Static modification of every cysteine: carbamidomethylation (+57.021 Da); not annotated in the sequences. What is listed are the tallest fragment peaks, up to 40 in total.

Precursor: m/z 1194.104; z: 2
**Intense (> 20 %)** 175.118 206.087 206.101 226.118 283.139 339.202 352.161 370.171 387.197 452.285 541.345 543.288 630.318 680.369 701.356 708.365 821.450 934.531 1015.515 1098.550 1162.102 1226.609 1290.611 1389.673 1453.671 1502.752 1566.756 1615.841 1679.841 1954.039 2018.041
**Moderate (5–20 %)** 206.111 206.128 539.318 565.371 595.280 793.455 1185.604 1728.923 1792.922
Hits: {"PGQSPQLLIYQM[+15.9949]SNLASGVPDR": "50%", "PGQSPQLLLYQM[+15.9949]SNLASGVPDR": "50%"}
The I/L forms fit the peaks equally well.
Marked peaks (best match): y1 (175.118), y3 (387.197), y5 (543.288), y6 (630.318), y7 (701.356), y10 (1015.515), y12 (1290.611), y13 (1453.671), y14 (1566.756), y15 (1679.841), y16 (1792.922), y18 (2018.041), b3 (283.139), b4 (370.171), b6 (595.280), b7 (708.365), b8 (821.450), b9 (934.531), y11-CH4SO (1098.550), y12-CH4SO (1226.609), y13-CH4SO (1389.673), y14-CH4SO (1502.752), y15-CH4SO (1615.841), y16-CH4SO (1728.923), y18-CH4SO (1954.039), b4-H2O (352.161), a7 (680.369), a8 (793.455), parent-CH4SO++ (1162.102), int. PQ (226.118), int. PQL (339.202), int. PQLL (452.285), int. PQLLI (565.371)

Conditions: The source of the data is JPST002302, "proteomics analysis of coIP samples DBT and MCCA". Organism: Mus musculus. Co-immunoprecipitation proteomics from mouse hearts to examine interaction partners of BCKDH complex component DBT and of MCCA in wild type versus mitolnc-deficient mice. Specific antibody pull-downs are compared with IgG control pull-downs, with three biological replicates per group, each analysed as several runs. Recorded for this sample: genotype: wild type; treatment: anti-MCCA antibody pull-down. For digestion, trypsin was used. Which instrument and fragmentation? Q Exactive and HCD.